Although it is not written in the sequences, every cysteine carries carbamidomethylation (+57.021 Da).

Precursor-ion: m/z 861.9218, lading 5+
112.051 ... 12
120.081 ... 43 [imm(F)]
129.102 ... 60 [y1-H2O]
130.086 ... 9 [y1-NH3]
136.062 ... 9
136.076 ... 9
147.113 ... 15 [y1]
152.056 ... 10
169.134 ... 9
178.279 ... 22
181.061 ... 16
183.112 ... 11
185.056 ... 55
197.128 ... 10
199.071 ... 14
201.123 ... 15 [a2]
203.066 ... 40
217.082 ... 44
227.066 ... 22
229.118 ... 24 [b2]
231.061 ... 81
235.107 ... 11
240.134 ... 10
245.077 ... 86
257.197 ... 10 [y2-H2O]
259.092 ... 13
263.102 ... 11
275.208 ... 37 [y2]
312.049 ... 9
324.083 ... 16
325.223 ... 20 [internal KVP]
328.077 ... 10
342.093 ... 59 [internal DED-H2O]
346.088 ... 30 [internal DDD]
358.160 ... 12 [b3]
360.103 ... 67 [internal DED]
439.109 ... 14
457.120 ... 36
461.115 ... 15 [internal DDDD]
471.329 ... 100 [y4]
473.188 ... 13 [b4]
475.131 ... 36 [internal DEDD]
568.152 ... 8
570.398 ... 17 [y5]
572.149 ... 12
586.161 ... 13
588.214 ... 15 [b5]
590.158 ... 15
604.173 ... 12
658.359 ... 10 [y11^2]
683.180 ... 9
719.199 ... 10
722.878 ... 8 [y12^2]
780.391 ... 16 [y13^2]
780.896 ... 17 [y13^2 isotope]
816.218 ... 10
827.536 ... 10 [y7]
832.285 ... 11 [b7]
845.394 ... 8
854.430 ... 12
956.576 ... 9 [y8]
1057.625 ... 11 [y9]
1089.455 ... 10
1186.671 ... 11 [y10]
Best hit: LDEDDEDDDEDDEDDEDDDDDDFDEEETEEKVPVKK, 90%
Modifications: none | Formula: C170H245N39O92 | Source protein: Nucleophosmin (Npm1, Q61937) | Position in protein: 158-193 | Species: Mus musculus | Neutral mass: 4304.573 Da | Stretches of unproven order: L1-D2, E6-D7, D8-F23, E30-K31, P33-V34

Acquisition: The sample was sourced from Mus musculus. The digest was prepared with trypsin. Fragment spectra were generated by HCD and measured on LTQ Orbitrap.